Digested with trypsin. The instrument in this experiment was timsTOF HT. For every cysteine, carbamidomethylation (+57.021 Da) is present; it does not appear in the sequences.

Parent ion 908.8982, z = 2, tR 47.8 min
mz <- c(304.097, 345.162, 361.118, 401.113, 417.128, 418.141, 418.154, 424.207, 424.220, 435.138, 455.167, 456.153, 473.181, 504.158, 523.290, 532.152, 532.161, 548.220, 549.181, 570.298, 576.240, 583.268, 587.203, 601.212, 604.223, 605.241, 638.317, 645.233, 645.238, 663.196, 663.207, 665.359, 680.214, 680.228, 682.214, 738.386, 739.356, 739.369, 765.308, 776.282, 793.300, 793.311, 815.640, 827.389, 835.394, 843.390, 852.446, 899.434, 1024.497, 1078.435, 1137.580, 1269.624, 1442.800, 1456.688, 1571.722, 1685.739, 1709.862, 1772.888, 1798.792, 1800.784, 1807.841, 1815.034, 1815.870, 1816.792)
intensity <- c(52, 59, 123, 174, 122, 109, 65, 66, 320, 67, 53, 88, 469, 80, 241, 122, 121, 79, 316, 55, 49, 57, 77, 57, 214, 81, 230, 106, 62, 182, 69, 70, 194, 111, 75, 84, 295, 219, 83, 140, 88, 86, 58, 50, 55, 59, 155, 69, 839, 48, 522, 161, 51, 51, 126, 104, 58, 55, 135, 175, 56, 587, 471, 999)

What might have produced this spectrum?
- MNDGMMLDGLTDVYNK, 0.99

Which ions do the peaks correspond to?
int. DGM (304.097); b(3) (361.118); b(4)-NH3 (401.113); b(4) (418.141); y(3) (424.220); int. DGMM (435.138); y(4) (523.290); b(5)-NH3 (532.152); b(5) (549.181); y(5) (638.317); b(6)-NH3 (663.196); b(6) (680.214); y(6) (739.356); a(7) (765.308); b(7)-NH3 (776.282); b(7) (793.300); y(15)^2 (843.390); y(7) (852.446); y(9) (1024.497); b(10) (1078.435); y(10) (1137.580); y(13) (1456.688); y(14) (1571.722); y(15) (1685.739); precursor (1816.792)